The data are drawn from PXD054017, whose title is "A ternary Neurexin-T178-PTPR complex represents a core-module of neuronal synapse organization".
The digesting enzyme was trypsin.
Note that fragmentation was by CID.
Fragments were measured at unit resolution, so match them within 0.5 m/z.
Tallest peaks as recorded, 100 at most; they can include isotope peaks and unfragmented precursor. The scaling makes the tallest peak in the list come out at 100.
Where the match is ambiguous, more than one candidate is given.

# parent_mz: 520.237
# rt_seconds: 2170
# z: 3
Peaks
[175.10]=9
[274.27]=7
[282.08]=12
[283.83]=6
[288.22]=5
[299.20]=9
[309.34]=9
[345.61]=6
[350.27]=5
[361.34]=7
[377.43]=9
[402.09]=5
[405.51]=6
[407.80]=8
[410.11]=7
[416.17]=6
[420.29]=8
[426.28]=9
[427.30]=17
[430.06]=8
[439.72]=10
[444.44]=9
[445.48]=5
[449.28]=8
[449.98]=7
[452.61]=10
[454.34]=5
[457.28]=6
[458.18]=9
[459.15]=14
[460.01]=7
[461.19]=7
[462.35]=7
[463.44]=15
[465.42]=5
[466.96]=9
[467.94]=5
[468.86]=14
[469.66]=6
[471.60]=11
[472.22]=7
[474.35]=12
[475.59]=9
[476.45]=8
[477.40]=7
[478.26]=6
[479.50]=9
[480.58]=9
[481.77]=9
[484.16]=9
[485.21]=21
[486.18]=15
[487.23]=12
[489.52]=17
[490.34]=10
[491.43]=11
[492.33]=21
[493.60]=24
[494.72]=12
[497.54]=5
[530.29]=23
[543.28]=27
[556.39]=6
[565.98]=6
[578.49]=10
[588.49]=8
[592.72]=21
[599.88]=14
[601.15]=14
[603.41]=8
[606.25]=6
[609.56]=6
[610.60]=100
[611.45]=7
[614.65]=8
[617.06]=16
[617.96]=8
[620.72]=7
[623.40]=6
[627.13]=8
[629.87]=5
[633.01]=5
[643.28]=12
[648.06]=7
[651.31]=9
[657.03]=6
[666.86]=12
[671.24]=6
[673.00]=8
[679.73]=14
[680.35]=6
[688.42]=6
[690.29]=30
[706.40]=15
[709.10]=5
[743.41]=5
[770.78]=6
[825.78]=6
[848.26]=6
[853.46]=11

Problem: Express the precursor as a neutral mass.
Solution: Applying (m/z − 1.00728) × 3 yields 1557.689 Da.

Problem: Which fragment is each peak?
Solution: 175.10 [y1 +R]; 274.27 [y2 +V]; 530.29 [y4 +QQ]; 690.29 [y5 +C[Carbamidomethyl]]; 853.46 [y6 +Y]; 427.30 [y6++]; 679.73 [y11++]; 543.28 [b6]; 706.40 [b7 +Y]; 643.28 [b11++]; 288.22 [a3]

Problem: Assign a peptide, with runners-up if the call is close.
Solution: AEDAGVYYC[Carbamidomethyl]QQVR
How sure: 99%

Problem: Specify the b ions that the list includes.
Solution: b6, b7 and b11.

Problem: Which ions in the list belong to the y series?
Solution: y1, y2, y4, y5, y6 and y11.

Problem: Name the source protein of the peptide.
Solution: Ig-like domain-containing protein (Igkv2-112l1, A0A0G2K066, Rattus norvegicus), residues 85 to 97.

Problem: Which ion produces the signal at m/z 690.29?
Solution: The ion observed at m/z 690.29 is y5. It represents the last 5 residues (CQQVR), charge 1+.